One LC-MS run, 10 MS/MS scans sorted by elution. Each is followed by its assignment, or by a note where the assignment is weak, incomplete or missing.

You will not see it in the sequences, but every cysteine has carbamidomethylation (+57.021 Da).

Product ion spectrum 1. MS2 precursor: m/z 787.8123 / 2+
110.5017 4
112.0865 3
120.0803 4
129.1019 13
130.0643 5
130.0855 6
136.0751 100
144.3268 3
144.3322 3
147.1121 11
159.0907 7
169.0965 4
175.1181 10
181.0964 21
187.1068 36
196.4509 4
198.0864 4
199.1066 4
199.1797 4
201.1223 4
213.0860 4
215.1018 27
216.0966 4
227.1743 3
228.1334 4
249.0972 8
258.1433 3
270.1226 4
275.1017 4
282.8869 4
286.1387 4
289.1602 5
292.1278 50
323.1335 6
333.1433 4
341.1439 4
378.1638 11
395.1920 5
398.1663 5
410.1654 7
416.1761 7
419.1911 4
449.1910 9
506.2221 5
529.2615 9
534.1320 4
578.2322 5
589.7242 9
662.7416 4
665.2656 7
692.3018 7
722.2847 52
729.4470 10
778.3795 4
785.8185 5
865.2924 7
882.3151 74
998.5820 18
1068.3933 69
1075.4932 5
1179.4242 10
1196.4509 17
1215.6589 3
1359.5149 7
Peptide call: unidentified

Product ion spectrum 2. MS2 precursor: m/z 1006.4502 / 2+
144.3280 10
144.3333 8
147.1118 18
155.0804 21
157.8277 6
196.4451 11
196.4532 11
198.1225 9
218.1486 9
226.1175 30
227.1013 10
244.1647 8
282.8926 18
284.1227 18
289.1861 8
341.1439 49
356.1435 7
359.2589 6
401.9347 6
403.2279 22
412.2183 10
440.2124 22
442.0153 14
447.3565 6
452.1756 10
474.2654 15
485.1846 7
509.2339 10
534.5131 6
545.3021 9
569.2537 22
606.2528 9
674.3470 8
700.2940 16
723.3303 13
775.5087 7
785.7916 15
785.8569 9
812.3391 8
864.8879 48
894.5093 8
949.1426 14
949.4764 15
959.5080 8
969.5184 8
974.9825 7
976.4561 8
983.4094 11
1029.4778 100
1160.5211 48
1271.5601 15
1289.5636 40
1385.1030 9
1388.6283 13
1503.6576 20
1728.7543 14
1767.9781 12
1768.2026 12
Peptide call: unidentified

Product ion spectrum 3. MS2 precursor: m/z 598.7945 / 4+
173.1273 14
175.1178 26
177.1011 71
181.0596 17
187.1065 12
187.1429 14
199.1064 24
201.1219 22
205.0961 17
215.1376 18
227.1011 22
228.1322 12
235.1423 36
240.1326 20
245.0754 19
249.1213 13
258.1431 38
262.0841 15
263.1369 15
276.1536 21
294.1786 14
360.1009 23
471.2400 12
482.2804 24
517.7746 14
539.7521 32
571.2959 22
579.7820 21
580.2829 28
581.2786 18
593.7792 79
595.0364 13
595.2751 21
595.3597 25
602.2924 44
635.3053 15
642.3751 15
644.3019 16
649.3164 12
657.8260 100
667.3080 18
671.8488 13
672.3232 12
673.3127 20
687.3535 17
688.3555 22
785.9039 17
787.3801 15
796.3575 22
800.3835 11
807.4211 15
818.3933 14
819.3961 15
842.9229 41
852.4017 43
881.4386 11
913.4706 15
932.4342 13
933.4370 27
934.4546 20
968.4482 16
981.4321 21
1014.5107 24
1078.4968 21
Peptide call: unidentified

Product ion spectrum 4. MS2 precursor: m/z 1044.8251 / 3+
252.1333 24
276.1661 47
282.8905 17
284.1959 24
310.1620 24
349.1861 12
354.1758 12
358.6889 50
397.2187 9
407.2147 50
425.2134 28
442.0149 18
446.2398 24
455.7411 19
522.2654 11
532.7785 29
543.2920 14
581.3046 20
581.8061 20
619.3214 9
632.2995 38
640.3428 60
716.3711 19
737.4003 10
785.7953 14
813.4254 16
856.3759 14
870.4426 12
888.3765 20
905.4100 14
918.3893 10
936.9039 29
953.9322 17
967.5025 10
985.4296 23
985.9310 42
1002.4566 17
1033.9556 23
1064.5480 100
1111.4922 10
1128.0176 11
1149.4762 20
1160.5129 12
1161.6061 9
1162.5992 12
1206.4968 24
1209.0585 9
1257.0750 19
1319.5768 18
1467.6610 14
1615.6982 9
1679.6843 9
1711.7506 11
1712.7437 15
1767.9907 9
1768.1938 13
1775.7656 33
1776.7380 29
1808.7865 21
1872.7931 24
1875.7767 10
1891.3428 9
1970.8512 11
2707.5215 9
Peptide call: no reliable match

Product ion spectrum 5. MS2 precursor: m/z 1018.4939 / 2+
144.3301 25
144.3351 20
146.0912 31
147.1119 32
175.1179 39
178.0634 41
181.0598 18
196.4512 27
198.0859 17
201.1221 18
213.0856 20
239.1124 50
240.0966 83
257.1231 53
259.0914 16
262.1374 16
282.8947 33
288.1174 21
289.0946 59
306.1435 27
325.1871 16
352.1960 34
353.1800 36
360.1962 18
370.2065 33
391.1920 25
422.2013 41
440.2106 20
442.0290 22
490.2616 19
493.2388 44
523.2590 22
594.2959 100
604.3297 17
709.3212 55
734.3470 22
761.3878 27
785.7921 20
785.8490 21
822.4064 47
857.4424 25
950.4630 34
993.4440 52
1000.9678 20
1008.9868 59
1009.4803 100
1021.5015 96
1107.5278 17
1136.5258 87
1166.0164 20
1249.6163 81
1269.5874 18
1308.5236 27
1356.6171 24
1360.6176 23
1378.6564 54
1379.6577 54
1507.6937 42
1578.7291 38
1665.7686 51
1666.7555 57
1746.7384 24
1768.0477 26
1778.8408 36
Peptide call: LEAGSGDVKYHLGMHHER
Est. probability: 45%
Peak labels: y1 (175.1179), b4-18 (353.1800), b5-18 (440.2106), y5 (709.3212), y12^2 (761.3878), b9 (857.4424), precursor-18^2 (1009.4803), y13 (1578.7291), y14 (1665.7686)

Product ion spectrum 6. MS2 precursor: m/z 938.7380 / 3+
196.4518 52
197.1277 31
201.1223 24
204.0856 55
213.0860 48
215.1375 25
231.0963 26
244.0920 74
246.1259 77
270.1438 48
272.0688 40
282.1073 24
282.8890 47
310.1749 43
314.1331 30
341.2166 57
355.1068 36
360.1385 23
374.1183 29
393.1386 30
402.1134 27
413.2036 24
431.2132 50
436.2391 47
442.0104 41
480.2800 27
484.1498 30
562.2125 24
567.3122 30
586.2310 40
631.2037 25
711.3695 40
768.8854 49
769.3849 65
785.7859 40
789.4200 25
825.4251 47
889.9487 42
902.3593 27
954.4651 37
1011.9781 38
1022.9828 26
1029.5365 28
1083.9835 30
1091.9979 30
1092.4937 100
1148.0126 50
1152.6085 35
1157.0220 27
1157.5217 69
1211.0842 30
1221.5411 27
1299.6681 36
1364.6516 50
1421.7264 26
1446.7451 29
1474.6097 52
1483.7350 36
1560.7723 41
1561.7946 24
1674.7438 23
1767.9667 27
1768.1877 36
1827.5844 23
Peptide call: no reliable match

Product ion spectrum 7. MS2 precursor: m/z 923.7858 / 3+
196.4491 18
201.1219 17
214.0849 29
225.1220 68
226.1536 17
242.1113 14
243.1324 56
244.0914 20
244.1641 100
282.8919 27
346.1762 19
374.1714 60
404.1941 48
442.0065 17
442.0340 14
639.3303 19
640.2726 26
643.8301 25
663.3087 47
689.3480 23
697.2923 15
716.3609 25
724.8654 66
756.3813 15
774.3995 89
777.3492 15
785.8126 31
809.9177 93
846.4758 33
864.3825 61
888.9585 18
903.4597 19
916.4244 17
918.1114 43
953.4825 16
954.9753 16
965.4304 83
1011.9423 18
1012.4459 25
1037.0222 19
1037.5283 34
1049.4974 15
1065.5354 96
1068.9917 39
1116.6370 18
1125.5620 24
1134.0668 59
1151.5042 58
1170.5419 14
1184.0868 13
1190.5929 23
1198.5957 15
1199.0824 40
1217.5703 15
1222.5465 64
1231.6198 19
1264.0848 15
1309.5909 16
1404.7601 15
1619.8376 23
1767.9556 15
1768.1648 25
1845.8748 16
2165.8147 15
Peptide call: no peptide assigned

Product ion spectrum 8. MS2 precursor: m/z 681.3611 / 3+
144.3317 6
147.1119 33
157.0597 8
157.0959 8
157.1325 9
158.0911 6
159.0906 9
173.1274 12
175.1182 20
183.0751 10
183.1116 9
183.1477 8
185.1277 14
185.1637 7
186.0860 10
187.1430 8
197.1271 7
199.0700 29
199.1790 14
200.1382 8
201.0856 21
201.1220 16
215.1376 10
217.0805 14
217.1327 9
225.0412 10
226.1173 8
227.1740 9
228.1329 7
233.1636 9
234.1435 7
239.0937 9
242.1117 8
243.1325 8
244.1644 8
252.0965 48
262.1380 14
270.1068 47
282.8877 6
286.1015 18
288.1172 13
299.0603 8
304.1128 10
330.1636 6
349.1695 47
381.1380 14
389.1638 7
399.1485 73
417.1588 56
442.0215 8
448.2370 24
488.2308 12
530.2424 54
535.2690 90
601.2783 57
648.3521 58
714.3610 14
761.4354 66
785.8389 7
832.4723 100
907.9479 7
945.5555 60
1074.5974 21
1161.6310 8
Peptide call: unidentified

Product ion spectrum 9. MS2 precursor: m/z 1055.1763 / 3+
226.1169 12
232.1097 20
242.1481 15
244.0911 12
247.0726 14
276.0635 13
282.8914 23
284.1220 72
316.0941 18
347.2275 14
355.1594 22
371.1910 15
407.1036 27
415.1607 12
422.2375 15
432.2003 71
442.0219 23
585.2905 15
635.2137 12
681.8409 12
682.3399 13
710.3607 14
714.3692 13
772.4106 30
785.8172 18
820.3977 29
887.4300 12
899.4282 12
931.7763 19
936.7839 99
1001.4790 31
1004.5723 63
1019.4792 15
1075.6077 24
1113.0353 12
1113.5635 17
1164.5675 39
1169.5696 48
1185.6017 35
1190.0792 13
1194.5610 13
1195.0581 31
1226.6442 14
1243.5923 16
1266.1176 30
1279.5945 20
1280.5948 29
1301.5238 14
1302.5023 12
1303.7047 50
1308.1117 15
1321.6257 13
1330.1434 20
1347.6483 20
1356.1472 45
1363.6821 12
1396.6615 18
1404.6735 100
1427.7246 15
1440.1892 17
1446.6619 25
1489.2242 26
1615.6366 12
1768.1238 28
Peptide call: unassigned

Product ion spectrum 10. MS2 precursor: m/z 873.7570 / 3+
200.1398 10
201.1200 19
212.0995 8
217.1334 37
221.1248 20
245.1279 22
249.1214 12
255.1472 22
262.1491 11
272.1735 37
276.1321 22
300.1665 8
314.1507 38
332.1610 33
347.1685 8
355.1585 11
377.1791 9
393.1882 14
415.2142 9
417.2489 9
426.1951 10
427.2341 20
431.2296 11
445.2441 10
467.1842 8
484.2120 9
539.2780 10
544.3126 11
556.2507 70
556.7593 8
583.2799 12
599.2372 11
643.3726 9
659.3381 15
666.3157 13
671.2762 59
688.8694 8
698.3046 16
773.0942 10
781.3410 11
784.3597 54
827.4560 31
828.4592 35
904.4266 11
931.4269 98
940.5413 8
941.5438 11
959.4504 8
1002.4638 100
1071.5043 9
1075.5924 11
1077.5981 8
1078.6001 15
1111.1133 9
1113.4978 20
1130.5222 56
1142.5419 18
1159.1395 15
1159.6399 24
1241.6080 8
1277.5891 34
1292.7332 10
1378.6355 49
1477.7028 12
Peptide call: not identified

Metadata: The analysed material came from Sparus aurata. Sample conditions: material: skin mucus; treatment: hypoxia. Peptides were generated by digestion with trypsin. Instrument: Q Exactive.